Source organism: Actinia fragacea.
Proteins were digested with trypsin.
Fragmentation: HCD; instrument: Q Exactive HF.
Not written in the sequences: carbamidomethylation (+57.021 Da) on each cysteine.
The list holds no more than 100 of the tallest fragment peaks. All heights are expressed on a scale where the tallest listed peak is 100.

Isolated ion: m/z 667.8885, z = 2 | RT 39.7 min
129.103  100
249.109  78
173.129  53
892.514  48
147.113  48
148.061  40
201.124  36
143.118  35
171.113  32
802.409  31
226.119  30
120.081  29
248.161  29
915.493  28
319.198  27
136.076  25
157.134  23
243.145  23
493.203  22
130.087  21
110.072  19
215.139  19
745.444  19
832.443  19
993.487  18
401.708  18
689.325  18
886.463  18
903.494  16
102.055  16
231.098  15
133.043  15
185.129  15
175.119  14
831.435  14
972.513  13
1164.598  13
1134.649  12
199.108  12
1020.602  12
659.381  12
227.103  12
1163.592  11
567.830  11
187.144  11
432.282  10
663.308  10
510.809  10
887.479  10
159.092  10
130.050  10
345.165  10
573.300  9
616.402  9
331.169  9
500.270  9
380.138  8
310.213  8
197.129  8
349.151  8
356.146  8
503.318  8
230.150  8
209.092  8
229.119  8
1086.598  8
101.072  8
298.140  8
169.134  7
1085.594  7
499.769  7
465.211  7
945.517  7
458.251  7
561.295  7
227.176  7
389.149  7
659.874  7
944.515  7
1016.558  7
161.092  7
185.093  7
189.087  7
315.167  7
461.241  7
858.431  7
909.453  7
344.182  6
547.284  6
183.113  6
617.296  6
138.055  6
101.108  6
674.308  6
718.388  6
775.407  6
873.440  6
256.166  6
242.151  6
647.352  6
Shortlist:
1. SLNKFELAIATK 0.99
Modified residues: none
Calculated mass: 1333.7606 Da
Error: +1.4 ppm
Source protein: Proteasome subunit beta (LOC116306406, A0A6P8J431)
Protein positions: 226-237
Neutral mass: 1333.762 Da
Order not shown by the fragments: S1-L2
Marked peaks: 147.113 = y1+, 248.161 = y2+, 319.198 = y3+, 432.282 = y4+, 503.318 = y5+, 616.402 = y6+, 745.444 = y7+, 892.514 = y8+, 1020.602 = y9+, 510.809 = y9++, 1134.649 = y10+, 567.830 = y10++, 201.124 = b2+, 315.167 = b3+, 903.494 = b8+, 129.103 = y1-H2O+, 130.087 = y1-NH3+, 230.150 = y2-H2O+, 183.113 = b2-H2O+, 298.140 = b3-NH3+, 573.300 = b5-NH3+, 886.463 = b8-NH3+, 173.129 = a2+, 256.166 = internal-AIA, 461.241 = internal-FELA, 101.108 = Imm-K, 102.055 = Imm-E, 120.081 = Imm-F